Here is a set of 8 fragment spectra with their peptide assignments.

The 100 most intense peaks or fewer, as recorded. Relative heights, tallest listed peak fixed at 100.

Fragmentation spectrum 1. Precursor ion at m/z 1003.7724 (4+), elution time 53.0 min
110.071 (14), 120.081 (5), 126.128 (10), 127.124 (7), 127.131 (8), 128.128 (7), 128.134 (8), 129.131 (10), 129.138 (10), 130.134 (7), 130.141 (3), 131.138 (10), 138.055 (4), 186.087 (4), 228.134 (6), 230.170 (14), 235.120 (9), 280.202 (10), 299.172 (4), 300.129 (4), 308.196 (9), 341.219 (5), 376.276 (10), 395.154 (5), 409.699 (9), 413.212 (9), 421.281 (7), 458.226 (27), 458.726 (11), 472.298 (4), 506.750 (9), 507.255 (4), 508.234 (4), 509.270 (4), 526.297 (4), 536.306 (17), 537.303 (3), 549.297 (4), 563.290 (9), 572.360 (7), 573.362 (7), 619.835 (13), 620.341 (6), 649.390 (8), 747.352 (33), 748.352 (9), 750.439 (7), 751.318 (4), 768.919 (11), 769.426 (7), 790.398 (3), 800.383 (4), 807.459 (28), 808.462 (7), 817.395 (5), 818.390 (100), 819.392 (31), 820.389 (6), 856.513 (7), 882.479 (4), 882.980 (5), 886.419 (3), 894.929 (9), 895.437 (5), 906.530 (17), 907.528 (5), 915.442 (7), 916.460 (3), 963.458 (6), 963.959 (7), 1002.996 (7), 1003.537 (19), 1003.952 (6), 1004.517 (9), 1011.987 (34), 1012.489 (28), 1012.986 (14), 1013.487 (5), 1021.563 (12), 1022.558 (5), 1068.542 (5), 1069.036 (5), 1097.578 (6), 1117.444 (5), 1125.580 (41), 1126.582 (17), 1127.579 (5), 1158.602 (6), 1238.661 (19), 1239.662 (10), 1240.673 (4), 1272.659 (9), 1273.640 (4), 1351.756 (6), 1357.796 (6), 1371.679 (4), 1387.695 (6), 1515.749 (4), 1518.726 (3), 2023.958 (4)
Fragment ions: 376.276 = y1 +K[TMT6plex], 536.306 = y2 +C[Carbamidomethyl], 649.390 = y3 +I, 750.439 = y4 +T, 807.459 = y5 +G, 906.530 = y6 +V, 1021.563 = y7 +D, 1158.602 = y8 +H, 1272.659 = y9 +N, 1387.695 = y10 +D, 1515.749 = y11 +Q, 894.929 = y13 2+ +C[Carbamidomethyl]L, 963.458 = y14 2+ +H, 1011.987 = y15 2+ +P, 1068.542 = y16 2+ +L, 472.298 = b2 +[TMT6plex]-LE, 747.352 = b4 +C[Carbamidomethyl]D, 818.390 = b5 +A, 915.442 = b6 +P, 1125.580 = b8 +PI, 1238.661 = b9 +I, 1351.756 = b10 +L, 886.419 = y13-NH3 2+, 800.383 = b5-H2O, 790.398 = a5, 1097.578 = a8, 186.087 = internal-NA, 228.134 = internal-LN, 235.120 = internal-PH, 299.172 = internal-LNA, 300.129 = internal-NAN, 308.196 = internal-PPI, 341.219 = internal-ILN, 413.212 = internal-LNAN, 421.281 = internal-PPII, 508.234 = internal-LPHC[Carbamidomethyl], 751.318 = internal-PHC[Carbamidomethyl]LQD, 110.071 = Imm-H, 230.170 = intact tag, 126.128 = reporter ion, 127.124 = reporter ion, 127.131 = reporter ion, 128.128 = reporter ion, 128.134 = reporter ion, 129.131 = reporter ion, 129.138 = reporter ion, 130.134 = reporter ion, 130.141 = reporter ion, 131.138 = reporter ion, 748.352 = b4 isotope, 808.462 = y5 isotope, 819.392 = b5 isotope, 820.389 = b5 2nd isotope, 895.437 = y13 2+ isotope, 907.528 = y6 isotope, 963.959 = y14 2+ isotope, 1012.489 = y15 2+ isotope, 1012.986 = y15 2+ 2nd isotope, 1013.487 = y15 2+ 3rd isotope, 1022.558 = y7 isotope, 1069.036 = y16 2+ isotope, 1126.582 = b8 isotope, 1127.579 = b8 2nd isotope, 1239.662 = b9 isotope, 1240.673 = b9 2nd isotope
Shortlist:
- [TMT6plex]-LEC[Carbamidomethyl]DAPPIILNANLLLPHC[Carbamidomethyl]LQDNHDVGTIC[Carbamidomethyl]K[TMT6plex]: 0.99
Formula: C169[13C]8H289N45[15N]2O52S3 | Error: -4.5 ppm | Precursor neutral mass: 4011.060 Da

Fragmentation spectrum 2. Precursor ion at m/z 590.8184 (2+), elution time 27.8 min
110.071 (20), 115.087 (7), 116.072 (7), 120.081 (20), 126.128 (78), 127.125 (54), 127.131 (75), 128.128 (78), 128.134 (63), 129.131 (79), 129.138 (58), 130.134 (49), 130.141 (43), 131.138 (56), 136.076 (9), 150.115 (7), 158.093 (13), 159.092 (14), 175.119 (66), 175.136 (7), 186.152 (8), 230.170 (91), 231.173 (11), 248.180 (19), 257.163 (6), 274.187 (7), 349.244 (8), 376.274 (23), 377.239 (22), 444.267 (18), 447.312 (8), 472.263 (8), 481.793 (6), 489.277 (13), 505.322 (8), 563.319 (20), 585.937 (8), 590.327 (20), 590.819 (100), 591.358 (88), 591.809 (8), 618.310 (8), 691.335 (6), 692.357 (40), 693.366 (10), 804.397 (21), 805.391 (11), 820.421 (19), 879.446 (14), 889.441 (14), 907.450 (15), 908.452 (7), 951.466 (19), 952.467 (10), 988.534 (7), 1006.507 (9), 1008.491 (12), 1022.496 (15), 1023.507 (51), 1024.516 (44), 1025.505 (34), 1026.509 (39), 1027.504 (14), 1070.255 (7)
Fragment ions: 175.119 = y1 +R, 274.187 = y2 +V, 489.277 = y4 +QS, 618.310 = y5 +E, 804.397 = y6 +W, 377.239 = b1 +[TMT6plex]-F, 563.319 = b2 +W, 692.357 = b3 +E, 820.421 = b4 +Q, 907.450 = b5 +S, 1006.507 = b6 +V, 158.093 = y1-NH3, 257.163 = y2-NH3, 889.441 = b5-H2O, 349.244 = a1, 590.819 = precursor 2+, 120.081 = Imm-F, 159.092 = Imm-W, 230.170 = intact tag, 126.128 = reporter ion, 127.125 = reporter ion, 127.131 = reporter ion, 128.128 = reporter ion, 128.134 = reporter ion, 129.131 = reporter ion, 129.138 = reporter ion, 130.134 = reporter ion, 130.141 = reporter ion, 131.138 = reporter ion, 231.173 = intact tag isotope, 693.366 = b3 isotope, 908.452 = b5 isotope
Shortlist:
- [TMT6plex]-FWEQSVR: 0.99
Formula: C52[13C]4H82N13[15N]O14 | Error: -1.4 ppm | Precursor neutral mass: 1179.622 Da

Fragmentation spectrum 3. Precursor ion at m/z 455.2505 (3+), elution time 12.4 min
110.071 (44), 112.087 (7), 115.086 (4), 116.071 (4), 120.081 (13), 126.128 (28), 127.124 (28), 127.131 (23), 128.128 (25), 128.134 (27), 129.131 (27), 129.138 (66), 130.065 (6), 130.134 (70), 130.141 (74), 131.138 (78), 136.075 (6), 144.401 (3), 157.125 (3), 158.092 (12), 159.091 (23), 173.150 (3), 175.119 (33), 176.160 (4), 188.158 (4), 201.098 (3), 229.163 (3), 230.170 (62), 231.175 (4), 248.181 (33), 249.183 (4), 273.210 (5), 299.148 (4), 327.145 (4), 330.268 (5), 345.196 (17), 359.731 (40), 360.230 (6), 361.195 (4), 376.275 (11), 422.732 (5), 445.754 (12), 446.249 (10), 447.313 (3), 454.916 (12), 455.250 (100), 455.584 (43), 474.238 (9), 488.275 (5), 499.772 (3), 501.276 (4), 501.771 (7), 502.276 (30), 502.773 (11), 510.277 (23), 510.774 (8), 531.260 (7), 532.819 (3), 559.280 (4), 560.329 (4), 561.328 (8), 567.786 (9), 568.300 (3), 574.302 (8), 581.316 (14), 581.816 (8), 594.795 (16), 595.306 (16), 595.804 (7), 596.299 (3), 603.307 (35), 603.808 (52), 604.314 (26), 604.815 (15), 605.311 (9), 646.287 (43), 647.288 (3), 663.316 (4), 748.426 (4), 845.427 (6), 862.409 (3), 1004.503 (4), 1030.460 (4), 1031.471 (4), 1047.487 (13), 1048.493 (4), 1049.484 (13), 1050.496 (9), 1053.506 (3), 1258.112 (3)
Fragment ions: 175.119 = y1 +R, 361.195 = y2 +W, 359.731 = y3 2+ +K[TMT6plex], 445.754 = y5 2+ +GD, 510.277 = y6 2+ +E, 345.196 = b1 +[TMT6plex]-D, 474.238 = b2 +E, 531.260 = b3 +G, 646.287 = b4 +D, 502.276 = b5 2+ +K[TMT6plex], 158.092 = y1-NH3, 501.276 = y6-H2O 2+, 455.250 = precursor 3+, 112.087 = Imm-R-NH3, 159.091 = Imm-W, 230.170 = intact tag, 126.128 = reporter ion, 127.124 = reporter ion, 127.131 = reporter ion, 128.128 = reporter ion, 128.134 = reporter ion, 129.131 = reporter ion, 129.138 = reporter ion, 130.134 = reporter ion, 130.141 = reporter ion, 131.138 = reporter ion, 231.175 = intact tag isotope, 360.230 = y3 2+ isotope, 455.584 = precursor 3+ isotope, 510.774 = y6 2+ isotope, 647.288 = b4 isotope
Shortlist:
- [TMT6plex]-DEGDK[TMT6plex]WR: 0.99
Formula: C54[13C]8H96N14[15N]2O18 | Error: -0.1 ppm | Precursor neutral mass: 1362.730 Da

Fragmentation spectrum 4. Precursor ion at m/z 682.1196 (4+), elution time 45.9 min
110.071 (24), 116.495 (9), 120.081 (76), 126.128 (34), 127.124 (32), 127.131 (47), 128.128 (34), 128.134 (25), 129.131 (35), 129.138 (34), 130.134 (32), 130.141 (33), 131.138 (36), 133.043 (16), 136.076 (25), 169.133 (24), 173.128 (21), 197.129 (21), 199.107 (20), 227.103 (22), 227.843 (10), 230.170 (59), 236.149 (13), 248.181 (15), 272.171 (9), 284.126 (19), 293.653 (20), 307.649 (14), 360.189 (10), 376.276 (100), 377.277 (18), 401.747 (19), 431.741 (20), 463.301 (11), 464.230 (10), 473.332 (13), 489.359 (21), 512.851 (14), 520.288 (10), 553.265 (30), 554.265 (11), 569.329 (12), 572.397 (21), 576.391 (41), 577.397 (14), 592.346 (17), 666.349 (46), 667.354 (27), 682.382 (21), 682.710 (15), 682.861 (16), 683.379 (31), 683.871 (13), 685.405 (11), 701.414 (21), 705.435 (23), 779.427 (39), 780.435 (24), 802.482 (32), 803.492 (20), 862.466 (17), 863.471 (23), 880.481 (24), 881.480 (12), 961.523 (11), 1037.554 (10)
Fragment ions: 376.276 = y1 +K[TMT6plex], 489.359 = y2 +I, 576.391 = y3 +S, 705.435 = y4 +E, 802.482 = y5 +P, 401.747 = y5 2+, 553.265 = b2 +[TMT6plex]-C[Carbamidomethyl]Y, 666.349 = b3 +L, 779.427 = b4 +I, 880.481 = b5 +T, 862.466 = b5-H2O, 169.133 = internal-PV-CO, 197.129 = internal-PV, 199.107 = internal-TP, 227.103 = internal-PE, 360.189 = internal-PVY, 133.043 = Imm-C(cam), 136.076 = Imm-Y, 230.170 = intact tag, 126.128 = reporter ion, 127.124 = reporter ion, 127.131 = reporter ion, 128.128 = reporter ion, 128.134 = reporter ion, 129.131 = reporter ion, 129.138 = reporter ion, 130.134 = reporter ion, 130.141 = reporter ion, 131.138 = reporter ion, 377.277 = y1 isotope, 554.265 = b2 isotope, 577.397 = y3 isotope, 667.354 = b3 isotope, 780.435 = b4 isotope, 803.492 = y5 isotope, 881.480 = b5 isotope
Shortlist:
- [TMT6plex]-C[Carbamidomethyl]YLITVTPVYADGPGSPESIK[TMT6plex]: 0.90
Formula: C118[13C]8H199N25[15N]2O37S | Error: +1.6 ppm | Precursor neutral mass: 2724.449 Da

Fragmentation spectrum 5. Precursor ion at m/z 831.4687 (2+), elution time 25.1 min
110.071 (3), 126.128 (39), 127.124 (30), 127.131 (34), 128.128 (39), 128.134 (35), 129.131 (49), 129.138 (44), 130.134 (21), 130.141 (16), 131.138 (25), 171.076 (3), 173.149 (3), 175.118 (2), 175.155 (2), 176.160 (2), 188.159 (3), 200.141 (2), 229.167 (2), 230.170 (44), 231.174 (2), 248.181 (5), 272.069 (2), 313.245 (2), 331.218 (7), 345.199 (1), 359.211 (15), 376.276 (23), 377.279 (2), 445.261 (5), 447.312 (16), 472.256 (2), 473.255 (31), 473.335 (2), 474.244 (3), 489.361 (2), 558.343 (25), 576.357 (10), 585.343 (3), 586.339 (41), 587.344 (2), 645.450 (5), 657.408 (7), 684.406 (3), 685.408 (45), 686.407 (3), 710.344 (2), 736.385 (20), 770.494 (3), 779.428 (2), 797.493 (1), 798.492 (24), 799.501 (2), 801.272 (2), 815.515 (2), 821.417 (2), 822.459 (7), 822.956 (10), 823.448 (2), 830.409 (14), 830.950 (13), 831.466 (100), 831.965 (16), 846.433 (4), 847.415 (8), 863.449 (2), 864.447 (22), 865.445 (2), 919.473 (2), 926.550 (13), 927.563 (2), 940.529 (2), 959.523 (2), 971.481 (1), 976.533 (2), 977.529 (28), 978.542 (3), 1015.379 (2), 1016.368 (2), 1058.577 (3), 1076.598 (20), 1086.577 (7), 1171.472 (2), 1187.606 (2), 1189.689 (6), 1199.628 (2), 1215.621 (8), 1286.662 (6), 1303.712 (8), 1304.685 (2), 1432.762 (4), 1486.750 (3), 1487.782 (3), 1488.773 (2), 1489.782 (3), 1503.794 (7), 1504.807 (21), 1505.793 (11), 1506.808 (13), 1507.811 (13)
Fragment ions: 376.276 = y1 +K[TMT6plex], 447.312 = y2 +A, 576.357 = y3 +E, 736.385 = y4 +C[Carbamidomethyl], 864.447 = y5 +Q, 977.529 = y6 +I, 1076.598 = y7 +V, 1189.689 = y8 +I, 1303.712 = y9 +N, 359.211 = b1 +[TMT6plex]-E, 473.255 = b2 +N, 586.339 = b3 +I, 685.408 = b4 +V, 798.492 = b5 +I, 926.550 = b6 +Q, 1086.577 = b7 +C[Carbamidomethyl], 1215.621 = b8 +E, 1286.662 = b9 +A, 846.433 = y5-H2O, 847.415 = y5-NH3, 959.523 = y6-H2O, 1058.577 = y7-H2O, 331.218 = a1, 445.261 = a2, 558.343 = a3, 657.408 = a4, 770.494 = a5, 822.459 = precursor-H2O 2+, 822.956 = precursor-NH3 2+, 831.466 = precursor 2+, 230.170 = intact tag, 126.128 = reporter ion, 127.124 = reporter ion, 127.131 = reporter ion, 128.128 = reporter ion, 128.134 = reporter ion, 129.131 = reporter ion, 129.138 = reporter ion, 130.134 = reporter ion, 130.141 = reporter ion, 131.138 = reporter ion, 231.174 = intact tag isotope, 377.279 = y1 isotope, 587.344 = b3 isotope, 686.407 = b4 isotope, 799.501 = b5 isotope, 831.965 = precursor 2+ isotope, 865.445 = y5 isotope
Shortlist:
- [TMT6plex]-ENIVIQC[Carbamidomethyl]EAK[TMT6plex]: 0.99
Formula: C66[13C]8H126N16[15N]2O22S | Error: +0.3 ppm | Precursor neutral mass: 1660.923 Da

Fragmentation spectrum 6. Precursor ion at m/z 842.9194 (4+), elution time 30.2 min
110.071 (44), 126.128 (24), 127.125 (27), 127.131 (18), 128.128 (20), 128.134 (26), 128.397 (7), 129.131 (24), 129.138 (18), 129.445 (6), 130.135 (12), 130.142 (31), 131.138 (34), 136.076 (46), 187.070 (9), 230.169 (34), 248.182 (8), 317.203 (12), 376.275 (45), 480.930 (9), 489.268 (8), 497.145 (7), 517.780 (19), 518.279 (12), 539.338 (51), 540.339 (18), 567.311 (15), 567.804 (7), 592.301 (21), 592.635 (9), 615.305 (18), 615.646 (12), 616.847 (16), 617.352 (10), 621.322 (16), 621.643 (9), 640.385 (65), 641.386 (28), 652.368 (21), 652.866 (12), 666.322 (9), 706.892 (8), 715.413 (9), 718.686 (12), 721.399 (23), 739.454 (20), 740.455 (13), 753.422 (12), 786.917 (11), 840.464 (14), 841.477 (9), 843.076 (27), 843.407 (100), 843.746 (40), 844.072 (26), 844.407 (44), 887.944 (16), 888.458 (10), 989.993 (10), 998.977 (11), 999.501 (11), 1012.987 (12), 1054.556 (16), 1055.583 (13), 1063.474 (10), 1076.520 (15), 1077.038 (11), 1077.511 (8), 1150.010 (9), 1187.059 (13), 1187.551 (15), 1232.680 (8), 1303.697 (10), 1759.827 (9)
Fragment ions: 376.275 = y1 +K[TMT6plex], 539.338 = y2 +Y, 640.385 = y3 +T, 739.454 = y4 +V, 1054.556 = y7 +GEE, 317.203 = b1 +[TMT6plex]-S, 840.464 = b6, 489.268 = b7 2+ +H, 517.780 = b8 2+ +G, 567.311 = b9 2+ +V, 1232.680 = b10 +V, 616.847 = b10 2+, 652.368 = b11 2+ +A, 480.930 = b12 3+ +H, 1076.520 = b18 2+, 187.070 = internal-GE, 110.071 = Imm-H, 136.076 = Imm-Y, 230.169 = intact tag, 126.128 = reporter ion, 127.125 = reporter ion, 127.131 = reporter ion, 128.128 = reporter ion, 128.134 = reporter ion, 129.131 = reporter ion, 129.138 = reporter ion, 130.135 = reporter ion, 130.142 = reporter ion, 131.138 = reporter ion, 518.279 = b8 2+ isotope, 540.339 = y2 isotope, 617.352 = b10 2+ isotope, 641.386 = y3 isotope, 652.866 = b11 2+ isotope, 740.455 = y4 isotope
Shortlist:
- [TMT6plex]-SPPEISHGVVAHMSDSYQYGEEVTYK[TMT6plex]: 0.99
Formula: C144[13C]8H228N34[15N]2O48S | Error: +1.4 ppm | Precursor neutral mass: 3367.648 Da

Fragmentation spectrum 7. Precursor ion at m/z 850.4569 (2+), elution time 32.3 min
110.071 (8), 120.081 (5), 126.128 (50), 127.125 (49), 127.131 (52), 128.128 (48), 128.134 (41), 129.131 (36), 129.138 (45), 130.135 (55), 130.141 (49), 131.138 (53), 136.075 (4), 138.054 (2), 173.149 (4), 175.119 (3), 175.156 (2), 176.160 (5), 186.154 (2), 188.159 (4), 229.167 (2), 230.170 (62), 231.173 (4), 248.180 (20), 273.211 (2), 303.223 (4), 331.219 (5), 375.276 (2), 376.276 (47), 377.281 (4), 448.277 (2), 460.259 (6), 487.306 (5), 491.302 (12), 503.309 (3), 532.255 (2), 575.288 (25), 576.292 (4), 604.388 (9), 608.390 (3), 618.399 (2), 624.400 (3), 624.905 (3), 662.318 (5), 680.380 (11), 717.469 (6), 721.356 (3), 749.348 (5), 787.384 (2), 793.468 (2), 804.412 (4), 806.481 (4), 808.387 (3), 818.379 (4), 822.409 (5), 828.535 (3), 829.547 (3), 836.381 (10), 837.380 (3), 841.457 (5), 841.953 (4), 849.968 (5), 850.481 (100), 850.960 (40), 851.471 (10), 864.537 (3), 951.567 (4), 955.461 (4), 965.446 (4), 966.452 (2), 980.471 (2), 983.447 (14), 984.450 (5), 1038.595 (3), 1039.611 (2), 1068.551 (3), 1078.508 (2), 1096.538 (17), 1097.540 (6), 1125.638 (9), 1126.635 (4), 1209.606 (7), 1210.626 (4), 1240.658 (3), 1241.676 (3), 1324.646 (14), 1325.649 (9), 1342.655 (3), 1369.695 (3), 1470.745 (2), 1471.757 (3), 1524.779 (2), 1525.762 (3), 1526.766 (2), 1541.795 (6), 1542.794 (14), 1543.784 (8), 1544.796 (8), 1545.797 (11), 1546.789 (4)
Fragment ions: 376.276 = y1 +K[TMT6plex], 491.302 = y2 +D, 604.388 = y3 +I, 717.469 = y4 +L, 864.537 = y5 +F, 951.567 = y6 +S, 1038.595 = y7 +S, 1125.638 = y8 +S, 1240.658 = y9 +D, 1369.695 = y10 +E, 331.219 = b1 +[TMT6plex]-T, 460.259 = b2 +E, 575.288 = b3 +D, 662.318 = b4 +S, 749.348 = b5 +S, 836.381 = b6 +S, 983.447 = b7 +F, 1096.538 = b8 +L, 1209.606 = b9 +I, 1324.646 = b10 +D, 818.379 = b6-H2O, 965.446 = b7-H2O, 303.223 = a1, 721.356 = a5, 808.387 = a6, 955.461 = a7, 841.457 = precursor-H2O 2+, 120.081 = Imm-F, 230.170 = intact tag, 126.128 = reporter ion, 127.125 = reporter ion, 127.131 = reporter ion, 128.128 = reporter ion, 128.134 = reporter ion, 129.131 = reporter ion, 129.138 = reporter ion, 130.135 = reporter ion, 130.141 = reporter ion, 131.138 = reporter ion, 231.173 = intact tag isotope, 377.281 = y1 isotope, 576.292 = b3 isotope, 837.380 = b6 isotope, 841.953 = precursor-H2O 2+ isotope, 966.452 = b7-H2O isotope, 984.450 = b7 isotope, 1097.540 = b8 isotope, 1126.635 = y8 isotope, 1325.649 = b10 isotope
Shortlist:
- [TMT6plex]-TEDSSSFLIDK[TMT6plex]: 0.90
Formula: C69[13C]8H124N14[15N]2O26 | Error: -5.2 ppm | Precursor neutral mass: 1698.899 Da

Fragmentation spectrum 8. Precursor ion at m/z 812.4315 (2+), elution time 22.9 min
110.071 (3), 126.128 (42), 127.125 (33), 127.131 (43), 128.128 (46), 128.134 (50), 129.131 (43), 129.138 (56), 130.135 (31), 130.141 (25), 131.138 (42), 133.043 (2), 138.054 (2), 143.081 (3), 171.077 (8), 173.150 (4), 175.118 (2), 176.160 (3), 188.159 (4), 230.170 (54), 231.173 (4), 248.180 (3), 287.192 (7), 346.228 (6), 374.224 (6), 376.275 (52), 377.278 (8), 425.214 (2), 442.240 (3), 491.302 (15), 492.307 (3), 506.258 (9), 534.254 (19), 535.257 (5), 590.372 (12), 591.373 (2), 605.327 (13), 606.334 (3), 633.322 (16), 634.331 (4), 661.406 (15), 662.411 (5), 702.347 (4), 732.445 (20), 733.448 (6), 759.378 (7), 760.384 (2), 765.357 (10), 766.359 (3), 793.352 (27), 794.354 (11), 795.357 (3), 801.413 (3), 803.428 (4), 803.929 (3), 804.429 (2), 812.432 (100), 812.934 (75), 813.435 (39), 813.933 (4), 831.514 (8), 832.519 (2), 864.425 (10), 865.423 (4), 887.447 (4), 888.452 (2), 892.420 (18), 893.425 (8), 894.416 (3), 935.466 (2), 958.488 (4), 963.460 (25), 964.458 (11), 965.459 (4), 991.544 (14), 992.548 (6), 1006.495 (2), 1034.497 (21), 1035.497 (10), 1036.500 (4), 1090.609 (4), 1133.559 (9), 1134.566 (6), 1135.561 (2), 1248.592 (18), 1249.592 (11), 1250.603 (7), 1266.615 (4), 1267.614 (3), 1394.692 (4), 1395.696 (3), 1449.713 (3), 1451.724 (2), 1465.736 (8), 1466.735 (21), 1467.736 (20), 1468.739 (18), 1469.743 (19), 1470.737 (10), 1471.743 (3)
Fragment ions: 376.275 = y1 +K[TMT6plex], 491.302 = y2 +D, 590.372 = y3 +V, 661.406 = y4 +A, 732.445 = y5 +A, 831.514 = y6 +V, 991.544 = y7 +C[Carbamidomethyl], 1090.609 = y8 +V, 287.192 = b1 +[TMT6plex]-G, 374.224 = b2 +S, 534.254 = b3 +C[Carbamidomethyl], 633.322 = b4 +V, 793.352 = b5 +C[Carbamidomethyl], 892.420 = b6 +V, 963.460 = b7 +A, 1034.497 = b8 +A, 1133.559 = b9 +V, 1248.592 = b10 +D, 346.228 = a2, 506.258 = a3, 605.327 = a4, 765.357 = a5, 864.425 = a6, 935.466 = a7, 1006.495 = a8, 803.428 = precursor-H2O 2+, 812.432 = precursor 2+, 143.081 = internal-AA, 133.043 = Imm-C(cam), 230.170 = intact tag, 126.128 = reporter ion, 127.125 = reporter ion, 127.131 = reporter ion, 128.128 = reporter ion, 128.134 = reporter ion, 129.131 = reporter ion, 129.138 = reporter ion, 130.135 = reporter ion, 130.141 = reporter ion, 131.138 = reporter ion, 231.173 = intact tag isotope, 377.278 = y1 isotope, 492.307 = y2 isotope, 535.257 = b3 isotope, 591.373 = y3 isotope, 606.334 = a4 isotope, 634.331 = b4 isotope, 662.411 = y4 isotope, 733.448 = y5 isotope, 766.359 = a5 isotope, 794.354 = b5 isotope, 795.357 = b5 2nd isotope, 803.929 = precursor-H2O 2+ isotope, 804.429 = precursor-H2O 2+ 2nd isotope, 812.934 = precursor 2+ isotope, 813.435 = precursor 2+ 2nd isotope, 813.933 = precursor 2+ 3rd isotope, 832.519 = y6 isotope, 865.423 = a6 isotope, 893.425 = b6 isotope, 964.458 = b7 isotope, 965.459 = b7 2nd isotope, 992.548 = y7 isotope, 1035.497 = b8 isotope, 1036.500 = b8 2nd isotope, 1134.566 = b9 isotope, 1135.561 = b9 2nd isotope, 1249.592 = b10 isotope, 1250.603 = b10 2nd isotope
Shortlist:
- [TMT6plex]-GSC[Carbamidomethyl]VC[Carbamidomethyl]VAAVDK[TMT6plex]: 0.99
Formula: C62[13C]8H120N16[15N]2O21S2 | Error: -2.6 ppm | Precursor neutral mass: 1622.848 Da

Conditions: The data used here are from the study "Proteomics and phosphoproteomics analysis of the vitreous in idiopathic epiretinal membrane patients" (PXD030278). Sample organism: Homo sapiens. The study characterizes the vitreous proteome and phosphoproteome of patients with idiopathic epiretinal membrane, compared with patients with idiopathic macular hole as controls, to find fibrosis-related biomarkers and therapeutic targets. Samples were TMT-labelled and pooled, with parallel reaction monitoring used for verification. Cleavage enzyme: trypsin. Instrument = Orbitrap Exploris 480; fragmentation = HCD.